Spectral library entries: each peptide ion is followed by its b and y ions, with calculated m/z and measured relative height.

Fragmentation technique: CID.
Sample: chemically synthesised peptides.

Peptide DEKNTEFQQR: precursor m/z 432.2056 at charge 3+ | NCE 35
175.1190 6 y1
216.1217 3 y3++
245.0768 17 b2
289.6559 55 y4++
294.6348 4 b5++
303.1775 21 y2
354.1772 3 y5++
359.1561 90 b6++
373.1718 1 b3
404.7010 2 y6++
461.7225 1 y7++
487.2147 5 b4
496.7196 13 b8++
525.7700 48 y8++
560.7489 2 b9++
578.3045 100 y4
588.2624 7 b5
707.3471 2 y5
717.3050 29 b6
864.3734 2 b7

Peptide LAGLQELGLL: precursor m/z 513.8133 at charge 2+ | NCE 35
185.1284 5 b2
242.1499 18 b3
245.1860 11 y2
302.2074 26 y3
355.2340 30 b4
415.2915 59 y4
483.2926 47 b5
544.3341 38 y5
612.3351 42 b6
672.3926 18 y6
725.4192 53 b7
782.4407 55 b8
785.4767 7 y7
895.5247 100 b9
913.5353 8 y9

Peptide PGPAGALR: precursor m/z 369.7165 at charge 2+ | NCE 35
155.0815 12 b2
175.1190 3 y1
252.1343 2 b3
288.2030 2 y2
292.6794 100 y6++
321.1901 8 y7++
323.1714 9 b4
359.2401 3 y3
380.1928 1 b5
416.2616 26 y4
487.2987 11 y5
564.3140 2 b7
584.3515 33 y6
641.3729 26 y7

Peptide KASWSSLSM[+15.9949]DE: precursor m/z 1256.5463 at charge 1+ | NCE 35
410.1228 2 y3
473.2507 7 b4
497.1548 6 y4
560.2827 10 b5
610.2389 3 y5
647.3148 8 b6
697.2709 6 y6
760.3988 61 b7
784.3029 11 y7
847.4308 28 b8
970.3823 11 y8
994.4662 20 b9
1057.4143 13 y9
1109.4932 100 b10
1128.4514 8 y10